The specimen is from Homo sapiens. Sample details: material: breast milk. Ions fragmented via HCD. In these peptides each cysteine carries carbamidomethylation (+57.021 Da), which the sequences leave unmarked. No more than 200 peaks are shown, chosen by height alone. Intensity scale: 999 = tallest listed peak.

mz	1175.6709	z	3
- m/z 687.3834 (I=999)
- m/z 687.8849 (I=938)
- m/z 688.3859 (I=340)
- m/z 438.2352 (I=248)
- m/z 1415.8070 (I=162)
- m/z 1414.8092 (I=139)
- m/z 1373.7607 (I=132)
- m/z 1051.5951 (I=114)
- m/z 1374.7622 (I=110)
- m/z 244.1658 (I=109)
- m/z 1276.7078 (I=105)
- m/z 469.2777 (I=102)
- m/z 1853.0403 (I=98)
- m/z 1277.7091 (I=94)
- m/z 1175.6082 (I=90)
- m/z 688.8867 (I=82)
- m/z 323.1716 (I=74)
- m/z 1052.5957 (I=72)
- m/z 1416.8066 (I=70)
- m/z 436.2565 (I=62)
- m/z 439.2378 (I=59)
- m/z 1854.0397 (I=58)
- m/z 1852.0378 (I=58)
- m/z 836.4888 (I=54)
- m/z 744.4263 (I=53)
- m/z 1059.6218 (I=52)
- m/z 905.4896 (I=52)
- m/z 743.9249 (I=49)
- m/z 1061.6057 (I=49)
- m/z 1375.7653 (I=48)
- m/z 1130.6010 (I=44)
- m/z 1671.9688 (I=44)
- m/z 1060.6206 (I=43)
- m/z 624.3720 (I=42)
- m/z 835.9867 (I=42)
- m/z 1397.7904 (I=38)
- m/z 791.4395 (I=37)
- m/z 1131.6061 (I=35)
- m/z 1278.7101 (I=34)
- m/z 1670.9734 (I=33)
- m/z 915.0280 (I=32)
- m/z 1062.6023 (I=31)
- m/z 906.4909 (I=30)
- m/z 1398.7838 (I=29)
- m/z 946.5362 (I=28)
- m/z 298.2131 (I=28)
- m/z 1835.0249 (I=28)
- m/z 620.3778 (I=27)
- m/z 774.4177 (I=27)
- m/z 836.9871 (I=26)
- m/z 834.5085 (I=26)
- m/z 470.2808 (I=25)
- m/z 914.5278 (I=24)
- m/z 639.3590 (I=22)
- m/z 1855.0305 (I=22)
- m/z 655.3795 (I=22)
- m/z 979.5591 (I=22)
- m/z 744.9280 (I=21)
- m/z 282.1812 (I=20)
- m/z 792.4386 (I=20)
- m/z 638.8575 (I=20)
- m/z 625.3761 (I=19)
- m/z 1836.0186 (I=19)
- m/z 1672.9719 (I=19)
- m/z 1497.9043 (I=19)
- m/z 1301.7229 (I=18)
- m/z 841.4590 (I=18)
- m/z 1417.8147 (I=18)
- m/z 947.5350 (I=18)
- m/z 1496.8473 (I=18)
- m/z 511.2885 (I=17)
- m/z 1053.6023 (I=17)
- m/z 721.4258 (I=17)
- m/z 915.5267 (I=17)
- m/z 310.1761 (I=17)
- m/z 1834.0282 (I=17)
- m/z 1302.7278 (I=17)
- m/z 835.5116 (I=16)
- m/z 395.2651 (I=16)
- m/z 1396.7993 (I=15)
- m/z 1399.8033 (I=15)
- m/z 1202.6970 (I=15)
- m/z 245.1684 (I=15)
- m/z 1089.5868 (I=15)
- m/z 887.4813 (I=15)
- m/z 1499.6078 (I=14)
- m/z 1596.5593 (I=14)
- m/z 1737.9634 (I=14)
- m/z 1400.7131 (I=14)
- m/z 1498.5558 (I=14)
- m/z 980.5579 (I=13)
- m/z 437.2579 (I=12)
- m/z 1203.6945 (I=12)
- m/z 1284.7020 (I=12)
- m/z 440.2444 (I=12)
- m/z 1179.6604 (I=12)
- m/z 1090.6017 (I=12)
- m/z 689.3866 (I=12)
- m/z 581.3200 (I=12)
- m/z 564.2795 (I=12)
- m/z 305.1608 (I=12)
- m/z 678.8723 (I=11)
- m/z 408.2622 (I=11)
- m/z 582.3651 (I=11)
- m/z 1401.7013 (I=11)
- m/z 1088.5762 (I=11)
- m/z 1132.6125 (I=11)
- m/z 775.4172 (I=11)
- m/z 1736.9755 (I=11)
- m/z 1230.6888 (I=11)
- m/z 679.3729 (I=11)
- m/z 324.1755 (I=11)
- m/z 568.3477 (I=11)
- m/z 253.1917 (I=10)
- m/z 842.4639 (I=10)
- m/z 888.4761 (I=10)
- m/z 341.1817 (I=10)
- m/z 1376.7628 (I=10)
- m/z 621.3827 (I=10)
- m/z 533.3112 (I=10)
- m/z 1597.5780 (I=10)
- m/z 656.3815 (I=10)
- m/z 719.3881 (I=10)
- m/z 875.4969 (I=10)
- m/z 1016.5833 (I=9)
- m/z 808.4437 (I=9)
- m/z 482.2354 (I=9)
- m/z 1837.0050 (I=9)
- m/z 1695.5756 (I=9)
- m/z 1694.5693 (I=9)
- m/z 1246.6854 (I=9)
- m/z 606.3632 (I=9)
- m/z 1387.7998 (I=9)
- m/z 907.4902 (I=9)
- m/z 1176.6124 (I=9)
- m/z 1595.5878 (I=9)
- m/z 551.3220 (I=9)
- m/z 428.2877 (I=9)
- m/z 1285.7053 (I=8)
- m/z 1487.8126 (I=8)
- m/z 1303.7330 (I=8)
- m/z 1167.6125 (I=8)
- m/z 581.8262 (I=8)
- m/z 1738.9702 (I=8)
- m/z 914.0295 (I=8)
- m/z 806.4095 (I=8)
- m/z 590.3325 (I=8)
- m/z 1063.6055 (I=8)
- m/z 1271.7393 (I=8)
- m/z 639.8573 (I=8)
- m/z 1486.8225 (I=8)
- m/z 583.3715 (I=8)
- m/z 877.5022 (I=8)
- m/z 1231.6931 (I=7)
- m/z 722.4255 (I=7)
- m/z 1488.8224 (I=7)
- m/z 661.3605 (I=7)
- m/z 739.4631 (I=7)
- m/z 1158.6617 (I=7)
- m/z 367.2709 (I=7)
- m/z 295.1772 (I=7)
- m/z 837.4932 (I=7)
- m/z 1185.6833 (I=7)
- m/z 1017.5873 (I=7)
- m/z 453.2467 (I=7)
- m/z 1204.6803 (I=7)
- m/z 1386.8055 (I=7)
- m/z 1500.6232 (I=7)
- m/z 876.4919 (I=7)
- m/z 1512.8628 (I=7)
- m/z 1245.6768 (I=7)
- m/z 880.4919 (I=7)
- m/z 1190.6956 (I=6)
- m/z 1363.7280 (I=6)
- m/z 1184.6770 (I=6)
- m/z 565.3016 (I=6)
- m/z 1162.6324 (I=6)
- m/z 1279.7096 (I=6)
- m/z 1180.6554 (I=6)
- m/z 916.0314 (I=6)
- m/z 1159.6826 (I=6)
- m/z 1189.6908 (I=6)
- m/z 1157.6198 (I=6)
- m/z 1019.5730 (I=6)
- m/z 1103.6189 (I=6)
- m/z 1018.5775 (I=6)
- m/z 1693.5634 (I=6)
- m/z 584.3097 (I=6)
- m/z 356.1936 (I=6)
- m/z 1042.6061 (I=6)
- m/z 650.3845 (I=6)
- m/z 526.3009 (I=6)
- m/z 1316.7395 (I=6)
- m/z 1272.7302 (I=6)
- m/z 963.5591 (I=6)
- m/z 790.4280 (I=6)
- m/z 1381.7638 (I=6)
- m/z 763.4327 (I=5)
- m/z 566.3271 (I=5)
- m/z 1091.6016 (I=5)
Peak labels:
  244.1658 y2 +PK
  469.2777 y4 +PQ
  568.3477 y5 +V
  655.3795 y6 +S
  841.4590 y7 +W
  1051.5951 y9 +PL
  526.3009 y9++
  1179.6604 y10 +Q
  590.3325 y10++
  1276.7078 y11 +P
  638.8575 y11++
  1373.7607 y12 +P
  687.3834 y12++
  743.9249 y13++ +L
  1670.9734 y15 +LA
  835.9867 y15++
  551.3220 y5-NH3
  1162.6324 y10-NH3
  581.3200 y10-H2O++
  678.8723 y12-NH3++
  877.5022 y16-H2O++
  282.1812 internal-ALP
  298.2131 internal-LAL
  323.1716 internal-PQP
  356.1936 internal-QQV
  395.2651 internal-LALP
  436.2565 internal-PQPI
  453.2467 internal-QQVP
  511.2885 internal-PQTLA
  533.3112 internal-PQPIP
  624.3720 internal-PQTLAL
  650.3845 internal-PIPQTL
  719.3881 internal-PPQPLW
  245.1684 y2 13C
  324.1755 internal-PQP 13C
  437.2579 internal-PQPI 13C
  470.2808 y4 13C
  581.8262 y10-H2O++ 13C
  625.3761 internal-PQTLAL 13C
  639.3590 y11++ 13C
  639.8573 y11++ 13C2
  656.3815 y6 13C
  679.3729 y12-NH3++ 13C
  687.8849 y12++ 13C
  688.3859 y12++ 13C2
  688.8867 y12++ 13C3
  744.4263 y13++ 13C
  744.9280 y13++ 13C2
  836.4888 y15++ 13C
  836.9871 y15++ 13C2
  837.4932 y15++ 13C3
  842.4639 y7 13C
  1052.5957 y9 13C
  1053.6023 y9 13C2
  1180.6554 y10 13C
  1277.7091 y11 13C
  1278.7101 y11 13C2
  1279.7096 y11 13C3
  1374.7622 y12 13C
  1375.7653 y12 13C2
  1376.7628 y12 13C3
  1671.9688 y15 13C
  1672.9719 y15 13C2
Interpretation: (ac)-LLQPLMQQVPQPIPQTLALPPQPLWSVPQPK
Reliability: 90%
Other contenders: nothing close
Modified residues: acetylation on the N-terminus
Molecular formula: C166H266N40O42S
Theoretical neutral mass: 3523.9629 Da
Source protein: Beta-casein (CSN2, P05814)
Protein's organism: Homo sapiens